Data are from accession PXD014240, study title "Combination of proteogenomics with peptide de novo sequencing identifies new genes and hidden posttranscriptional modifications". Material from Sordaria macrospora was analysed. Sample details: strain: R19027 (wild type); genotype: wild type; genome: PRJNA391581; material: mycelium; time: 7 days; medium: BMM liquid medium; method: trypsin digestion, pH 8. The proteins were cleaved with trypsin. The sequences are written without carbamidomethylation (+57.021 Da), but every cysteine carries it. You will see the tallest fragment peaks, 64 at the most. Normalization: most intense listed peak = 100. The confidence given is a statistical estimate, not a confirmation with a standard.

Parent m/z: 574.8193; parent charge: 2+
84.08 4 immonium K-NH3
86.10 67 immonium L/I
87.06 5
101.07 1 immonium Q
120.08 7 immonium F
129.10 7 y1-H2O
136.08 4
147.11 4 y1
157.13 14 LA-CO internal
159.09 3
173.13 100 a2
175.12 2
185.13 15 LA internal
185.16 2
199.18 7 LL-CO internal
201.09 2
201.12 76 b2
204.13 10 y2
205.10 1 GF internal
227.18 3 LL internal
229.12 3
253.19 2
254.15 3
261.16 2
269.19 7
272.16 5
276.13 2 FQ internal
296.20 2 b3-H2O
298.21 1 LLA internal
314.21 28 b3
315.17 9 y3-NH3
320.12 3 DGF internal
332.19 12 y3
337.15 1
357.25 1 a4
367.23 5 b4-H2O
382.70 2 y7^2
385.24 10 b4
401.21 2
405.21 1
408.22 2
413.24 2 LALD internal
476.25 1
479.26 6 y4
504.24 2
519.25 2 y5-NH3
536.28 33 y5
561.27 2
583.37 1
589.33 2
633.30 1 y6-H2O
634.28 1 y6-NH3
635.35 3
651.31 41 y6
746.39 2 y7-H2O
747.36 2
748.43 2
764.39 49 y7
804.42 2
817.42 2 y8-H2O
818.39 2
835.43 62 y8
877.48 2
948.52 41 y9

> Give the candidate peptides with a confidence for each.
SLLALDGFQGK (confidence 99%)

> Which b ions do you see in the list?
b2, b3 and b4.